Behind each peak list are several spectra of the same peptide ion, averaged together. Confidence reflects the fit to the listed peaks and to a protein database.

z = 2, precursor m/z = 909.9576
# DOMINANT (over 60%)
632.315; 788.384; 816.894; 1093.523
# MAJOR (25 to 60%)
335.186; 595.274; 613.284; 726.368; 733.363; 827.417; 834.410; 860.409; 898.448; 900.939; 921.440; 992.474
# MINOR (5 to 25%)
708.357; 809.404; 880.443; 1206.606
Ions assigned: 335.186 y3, 632.315 y6, 733.363 y7, 834.410 y8, 921.440 y9, 992.474 y10, 1093.523 y11, 1206.606 y12, 788.384 y16++, 816.894 y17++, 860.409 y18++, 613.284 b7, 726.368 b8, 827.417 b9, 898.448 b10, 595.274 b7-H2O, 708.357 b8-H2O, 809.404 b9-H2O, 880.443 b10-H2O, 900.939 precursor-H2O++
Best candidate: VSGPGSQLTASTTPAETSK
Confidence in the match: 99%
Modified residues: none
Chemical formula: C75H127N21O31
Explained intensity: 100%
Bond coverage: 11 of 18
Order not fixed by the main ion series: P4-Q7, P14-E16, T17-K19

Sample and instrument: The analysed material came from Zea mays. Fragmentation technique: CID.